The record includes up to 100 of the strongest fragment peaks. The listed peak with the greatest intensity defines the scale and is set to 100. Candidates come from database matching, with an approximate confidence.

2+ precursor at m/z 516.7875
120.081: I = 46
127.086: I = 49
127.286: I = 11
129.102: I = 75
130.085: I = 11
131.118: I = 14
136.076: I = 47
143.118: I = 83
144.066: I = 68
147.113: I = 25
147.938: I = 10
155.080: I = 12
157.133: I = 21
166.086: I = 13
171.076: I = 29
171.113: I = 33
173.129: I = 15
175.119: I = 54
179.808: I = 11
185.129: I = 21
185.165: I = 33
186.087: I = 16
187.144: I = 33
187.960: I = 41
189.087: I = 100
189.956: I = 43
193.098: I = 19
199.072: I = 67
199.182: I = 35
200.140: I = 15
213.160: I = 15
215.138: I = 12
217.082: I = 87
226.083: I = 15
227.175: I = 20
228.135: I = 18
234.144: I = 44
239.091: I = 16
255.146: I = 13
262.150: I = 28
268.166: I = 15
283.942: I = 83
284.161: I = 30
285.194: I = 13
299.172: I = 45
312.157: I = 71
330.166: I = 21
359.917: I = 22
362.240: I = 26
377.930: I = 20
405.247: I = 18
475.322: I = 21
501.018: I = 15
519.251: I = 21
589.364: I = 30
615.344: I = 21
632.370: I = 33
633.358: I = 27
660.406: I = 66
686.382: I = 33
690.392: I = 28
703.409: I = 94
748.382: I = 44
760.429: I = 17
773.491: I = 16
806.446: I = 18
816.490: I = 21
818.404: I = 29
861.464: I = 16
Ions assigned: 129.102 (y(1)-H2O) | 130.085 (y(1)-NH3) | 147.113 (y(1)) | 189.087 (a(2)) | 199.072 (b(2)-H2O) | 217.082 (b(2)) | 234.144 (y(2)) | 299.172 (int(IAN)) | 312.157 (b(3)-H2O) | 330.166 (b(3)) | 405.247 (y(3)) | 615.344 (y(5)-NH3) | 632.370 (y(5)) | 686.382 (y(6)-NH3) | 703.409 (y(6)) | 816.490 (y(7))
Likeliest peptide: DTIANLK(carb)SK
Posterior probability: 80%
Precursor neutral mass: 1031.560 Da

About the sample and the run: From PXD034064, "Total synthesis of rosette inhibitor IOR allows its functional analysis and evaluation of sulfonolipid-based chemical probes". Protease: trypsin.